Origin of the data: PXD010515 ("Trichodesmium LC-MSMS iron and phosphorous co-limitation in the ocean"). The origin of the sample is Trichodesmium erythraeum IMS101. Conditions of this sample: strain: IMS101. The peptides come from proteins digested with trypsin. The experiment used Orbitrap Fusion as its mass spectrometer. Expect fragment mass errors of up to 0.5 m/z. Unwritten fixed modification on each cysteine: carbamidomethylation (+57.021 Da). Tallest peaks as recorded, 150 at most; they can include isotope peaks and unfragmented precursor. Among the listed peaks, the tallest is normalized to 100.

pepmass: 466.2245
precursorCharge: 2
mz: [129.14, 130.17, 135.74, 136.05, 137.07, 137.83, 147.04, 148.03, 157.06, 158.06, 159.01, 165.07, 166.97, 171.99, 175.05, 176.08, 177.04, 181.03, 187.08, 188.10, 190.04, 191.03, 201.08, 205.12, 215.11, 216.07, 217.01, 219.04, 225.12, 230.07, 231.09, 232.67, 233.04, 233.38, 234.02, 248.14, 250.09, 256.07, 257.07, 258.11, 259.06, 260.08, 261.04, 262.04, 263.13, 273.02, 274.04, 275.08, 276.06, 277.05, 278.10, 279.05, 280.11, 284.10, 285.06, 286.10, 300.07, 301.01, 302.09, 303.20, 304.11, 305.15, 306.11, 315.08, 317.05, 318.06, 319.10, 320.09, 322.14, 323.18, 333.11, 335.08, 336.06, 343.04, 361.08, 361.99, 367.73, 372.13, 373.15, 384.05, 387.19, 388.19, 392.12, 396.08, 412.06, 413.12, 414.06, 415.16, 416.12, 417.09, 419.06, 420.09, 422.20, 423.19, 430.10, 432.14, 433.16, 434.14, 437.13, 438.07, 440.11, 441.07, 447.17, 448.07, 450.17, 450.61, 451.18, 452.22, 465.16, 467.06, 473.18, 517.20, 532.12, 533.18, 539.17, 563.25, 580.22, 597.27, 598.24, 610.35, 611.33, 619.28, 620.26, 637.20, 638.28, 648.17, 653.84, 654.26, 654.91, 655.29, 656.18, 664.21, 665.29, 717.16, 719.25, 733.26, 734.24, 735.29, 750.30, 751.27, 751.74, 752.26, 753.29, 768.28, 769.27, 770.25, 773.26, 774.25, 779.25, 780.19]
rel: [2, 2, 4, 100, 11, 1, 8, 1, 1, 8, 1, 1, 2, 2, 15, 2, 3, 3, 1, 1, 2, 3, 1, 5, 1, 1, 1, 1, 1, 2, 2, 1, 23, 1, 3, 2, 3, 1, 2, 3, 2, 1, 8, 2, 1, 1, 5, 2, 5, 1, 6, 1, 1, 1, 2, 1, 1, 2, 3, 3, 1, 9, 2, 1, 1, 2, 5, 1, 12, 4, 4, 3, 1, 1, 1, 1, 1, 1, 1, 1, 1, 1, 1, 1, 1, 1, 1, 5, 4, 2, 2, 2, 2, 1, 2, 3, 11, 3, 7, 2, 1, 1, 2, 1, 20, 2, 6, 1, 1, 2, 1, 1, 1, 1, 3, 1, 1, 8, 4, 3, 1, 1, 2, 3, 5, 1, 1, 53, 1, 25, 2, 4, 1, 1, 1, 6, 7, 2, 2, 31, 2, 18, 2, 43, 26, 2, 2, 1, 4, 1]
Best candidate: YNGFQFR (confidence 99%)
Formula: C44H58N12O11
Calculated mass: 930.4348 Da
Explained intensity: 39%
Bond coverage: 6 of 6
Organism: Trichodesmium erythraeum
Neutral mass: 930.434 Da
Stretches of unproven order: none
Annotation:
  158.06 y1-NH3
  175.05 y1
  250.09 a2
  261.04 b2-NH3
  278.10 b2
  305.15 y2-NH3
  318.06 b3-NH3
  322.14 y2
  335.08 b3
  432.14 y3-H2O
  433.16 y3-NH3
  434.14 y3-NH3 iso1
  450.17 y3
  597.27 y4
  598.24 y4 iso1
  637.20 y5-NH3
  654.26 y5
  751.27 y6-NH3
  768.28 y6
  769.27 y6 iso1